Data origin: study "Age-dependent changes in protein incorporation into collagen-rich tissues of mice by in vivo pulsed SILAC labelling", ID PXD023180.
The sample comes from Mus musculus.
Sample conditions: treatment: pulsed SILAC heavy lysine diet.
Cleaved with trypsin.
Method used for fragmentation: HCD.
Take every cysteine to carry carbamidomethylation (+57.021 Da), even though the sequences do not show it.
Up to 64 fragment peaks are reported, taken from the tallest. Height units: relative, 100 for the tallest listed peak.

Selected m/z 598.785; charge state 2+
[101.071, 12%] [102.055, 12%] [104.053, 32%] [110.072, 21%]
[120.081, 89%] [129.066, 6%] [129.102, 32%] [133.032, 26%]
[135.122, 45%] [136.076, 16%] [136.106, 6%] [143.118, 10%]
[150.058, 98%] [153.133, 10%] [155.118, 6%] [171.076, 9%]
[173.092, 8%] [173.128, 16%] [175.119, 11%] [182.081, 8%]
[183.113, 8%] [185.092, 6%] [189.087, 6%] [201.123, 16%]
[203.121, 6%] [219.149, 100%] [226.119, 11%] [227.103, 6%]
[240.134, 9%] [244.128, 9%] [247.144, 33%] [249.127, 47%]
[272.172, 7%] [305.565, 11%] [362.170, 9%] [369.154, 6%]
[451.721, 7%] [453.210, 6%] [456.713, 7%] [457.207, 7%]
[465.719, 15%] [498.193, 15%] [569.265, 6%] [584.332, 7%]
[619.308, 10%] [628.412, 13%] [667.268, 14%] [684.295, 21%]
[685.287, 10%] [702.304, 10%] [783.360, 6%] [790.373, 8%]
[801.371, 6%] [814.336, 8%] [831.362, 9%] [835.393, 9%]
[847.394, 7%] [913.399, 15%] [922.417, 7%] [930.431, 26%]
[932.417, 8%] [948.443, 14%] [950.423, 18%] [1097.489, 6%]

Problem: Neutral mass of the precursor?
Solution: 1195.555 Da; that is (m/z − 1.00728) times 2.

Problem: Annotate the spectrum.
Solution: y1+ +M 150.058, y2+ +V 249.127, y8+ 835.393, y9+ +D 950.423, y10+ +F 1097.489, b2+ +VF 247.144, b3+ +D 362.170, b5+ +KE 619.308, b7+ +GN 790.373, b8+ +G 847.394, b9+ +T 948.443, y9-H2O+ 932.417, b9-H2O+ 930.431, b9-H2O++ 465.719, a2+ 219.149, int(TV-CO) 173.128, int(TV-H2O) 183.113, int(TV) 201.123, int(DK) 244.128, imm(E) 102.055, imm(M) 104.053, imm(F) 120.081

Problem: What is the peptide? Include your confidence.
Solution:
* VFDKEGNGTVM (secure, 99%)